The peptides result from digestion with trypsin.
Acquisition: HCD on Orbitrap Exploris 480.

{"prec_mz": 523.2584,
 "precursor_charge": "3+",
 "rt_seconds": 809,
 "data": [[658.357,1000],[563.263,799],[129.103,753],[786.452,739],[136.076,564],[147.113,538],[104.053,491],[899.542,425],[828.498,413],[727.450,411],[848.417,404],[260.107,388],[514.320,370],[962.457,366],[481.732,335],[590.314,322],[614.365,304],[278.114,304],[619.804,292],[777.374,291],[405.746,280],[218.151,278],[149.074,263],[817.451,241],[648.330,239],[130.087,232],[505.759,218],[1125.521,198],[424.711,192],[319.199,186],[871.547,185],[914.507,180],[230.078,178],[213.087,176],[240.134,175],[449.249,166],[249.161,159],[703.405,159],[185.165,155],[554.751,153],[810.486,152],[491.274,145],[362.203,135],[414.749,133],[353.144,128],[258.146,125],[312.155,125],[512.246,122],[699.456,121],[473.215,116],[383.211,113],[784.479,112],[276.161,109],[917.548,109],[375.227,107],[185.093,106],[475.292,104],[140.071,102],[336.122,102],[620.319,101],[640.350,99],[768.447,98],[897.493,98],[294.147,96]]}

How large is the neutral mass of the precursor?
Neutral mass = 3 × (m/z − 1.00728) = 1566.753 Da.

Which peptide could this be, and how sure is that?
ETVIYNAEDEKTR (near certain, 99%)

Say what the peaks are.
y9++ (563.26), imm(Y) (136.08), y7+ (848.42), y8+ (962.46), y8++ (481.73), y10++ (619.80), y6+ (777.37), y5+ (648.33), y9+ (1125.52), y7++ (424.71), b2-H2O+ (213.09), y9-NH3++ (554.75), b3-H2O+ (312.16), y8-NH3++ (473.22)
Likely co-fragmented peptide: MQKPWVEK, charge 2, m/z 523.28; its peaks: y1+ (147.11), b2+ (260.11), y3+ (375.23), y5+ (658.36), y6+ (786.45), y7+ (914.51)